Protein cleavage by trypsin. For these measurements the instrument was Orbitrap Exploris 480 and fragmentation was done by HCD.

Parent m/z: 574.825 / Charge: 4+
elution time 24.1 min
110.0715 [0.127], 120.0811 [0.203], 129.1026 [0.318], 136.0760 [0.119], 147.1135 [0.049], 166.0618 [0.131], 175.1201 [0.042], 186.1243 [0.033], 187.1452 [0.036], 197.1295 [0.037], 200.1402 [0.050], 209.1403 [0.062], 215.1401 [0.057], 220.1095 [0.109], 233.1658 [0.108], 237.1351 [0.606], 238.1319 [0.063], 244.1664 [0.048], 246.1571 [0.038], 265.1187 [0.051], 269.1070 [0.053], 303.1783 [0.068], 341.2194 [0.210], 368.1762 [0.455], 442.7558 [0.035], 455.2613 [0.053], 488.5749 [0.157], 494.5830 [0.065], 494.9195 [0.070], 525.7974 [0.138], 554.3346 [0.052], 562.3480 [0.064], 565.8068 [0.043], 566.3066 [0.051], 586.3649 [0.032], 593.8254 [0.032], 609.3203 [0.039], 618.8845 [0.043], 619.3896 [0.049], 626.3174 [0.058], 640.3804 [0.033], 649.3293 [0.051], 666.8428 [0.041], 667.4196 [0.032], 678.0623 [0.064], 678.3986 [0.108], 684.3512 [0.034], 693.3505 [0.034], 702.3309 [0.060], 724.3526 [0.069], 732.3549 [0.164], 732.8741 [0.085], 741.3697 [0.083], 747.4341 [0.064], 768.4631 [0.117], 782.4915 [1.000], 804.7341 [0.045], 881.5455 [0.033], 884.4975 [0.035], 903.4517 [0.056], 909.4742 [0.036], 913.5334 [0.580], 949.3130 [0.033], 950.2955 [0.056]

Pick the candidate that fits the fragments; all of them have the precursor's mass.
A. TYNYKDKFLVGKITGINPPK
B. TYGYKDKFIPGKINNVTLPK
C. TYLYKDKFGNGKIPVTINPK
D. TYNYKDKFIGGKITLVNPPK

The answer is D, TYNYKDKFIGGKITLVNPPK. How many b and y ions does each candidate match? 8 for A, 4 for B, 6 for C and 12 for D.

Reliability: 99%
Marked peaks: imm. F (120.0811), y1-H2O (129.1026), imm. Y (136.0760), y1 (147.1135), y2 (244.1664), b2 (265.1187), y3 (341.2194), y4 (455.2613), y5 (554.3346), y11++ (562.3480), y12++ (618.8845), y12++ iso1 (619.3896), y6 (667.4196), y18+++ (678.0623), y18+++ iso1 (678.3986), y7 (768.4631), y8 (881.5455)
Probably mixed in: VHMPVLNAIR (2+, m/z 575.33): y1 (175.1201), b2 (237.1351), b3 (368.1762), y5 (586.3649), y7 (782.4915), y8 (913.5334)